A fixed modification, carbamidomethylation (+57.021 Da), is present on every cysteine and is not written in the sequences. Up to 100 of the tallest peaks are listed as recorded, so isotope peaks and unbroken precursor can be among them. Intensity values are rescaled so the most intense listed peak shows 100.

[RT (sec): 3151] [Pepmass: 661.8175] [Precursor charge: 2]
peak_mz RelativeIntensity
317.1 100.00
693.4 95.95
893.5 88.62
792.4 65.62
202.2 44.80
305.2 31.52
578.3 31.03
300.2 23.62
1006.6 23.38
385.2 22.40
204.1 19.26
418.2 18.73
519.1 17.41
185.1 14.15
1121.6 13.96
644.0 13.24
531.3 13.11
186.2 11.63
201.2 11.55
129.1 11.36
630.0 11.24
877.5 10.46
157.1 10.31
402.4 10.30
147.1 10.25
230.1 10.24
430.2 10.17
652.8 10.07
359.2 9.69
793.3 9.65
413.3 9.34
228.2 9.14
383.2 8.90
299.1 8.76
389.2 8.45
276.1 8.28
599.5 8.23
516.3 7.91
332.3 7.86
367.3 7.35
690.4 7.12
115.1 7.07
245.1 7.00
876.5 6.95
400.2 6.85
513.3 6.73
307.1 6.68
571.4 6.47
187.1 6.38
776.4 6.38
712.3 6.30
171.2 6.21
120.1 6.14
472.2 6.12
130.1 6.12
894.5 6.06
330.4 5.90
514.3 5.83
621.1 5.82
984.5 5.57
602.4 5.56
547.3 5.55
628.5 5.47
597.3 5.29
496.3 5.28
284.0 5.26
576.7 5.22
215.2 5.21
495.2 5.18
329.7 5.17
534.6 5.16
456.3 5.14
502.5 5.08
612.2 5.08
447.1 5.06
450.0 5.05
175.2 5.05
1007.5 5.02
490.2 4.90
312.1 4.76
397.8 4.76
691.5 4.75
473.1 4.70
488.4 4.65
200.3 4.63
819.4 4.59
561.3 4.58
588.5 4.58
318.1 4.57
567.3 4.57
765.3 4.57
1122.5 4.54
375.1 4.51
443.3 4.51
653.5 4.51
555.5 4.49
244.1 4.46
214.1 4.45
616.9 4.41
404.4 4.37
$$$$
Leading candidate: SNDLTVN[Deamidated]CLTGK
Confidence in the match: very strong, 99%
Modified residues: deamidation on N7; Monoisotopic mass: 1321.6184 Da; Precursor mass error: +1.6 ppm; Explained intensity: 59%; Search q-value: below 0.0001; Neutral mass: 1321.620 Da
Marked peaks: y1-H2O+ at 129.1; y1+ at 147.1; b2-NH3+ at 185.1; b2+ at 202.2; y2+ at 204.1; b3-H2O+ at 299.1; b3-NH3+ at 300.2; y3+ at 305.2; b3+ at 317.1; y4-H2O+ at 400.2; b4-NH3+ at 413.3; y4+ at 418.2; b4+ at 430.2; b5-H2O+ at 513.3; b5+ at 531.3; y5+ at 578.3; a6+ at 602.4; p-H2O++ at 652.8; y6+ at 693.4; y7+ at 792.4; y7+ 13C at 793.3; y8-NH3+ at 876.5; y8+ at 893.5; y8+ 13C at 894.5; y9+ at 1006.6; y9+ 13C at 1007.5; y10+ at 1121.6; y10+ 13C at 1122.5

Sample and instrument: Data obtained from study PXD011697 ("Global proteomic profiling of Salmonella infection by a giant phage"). The sample is from Salmonella phage SPN3US. Recorded for this sample: material: cells; medium: M9CA medium with glucose. Digestion enzyme: trypsin. The measurements were made on Orbitrap Fusion Lumos. Fragment tolerance: 0.5 m/z.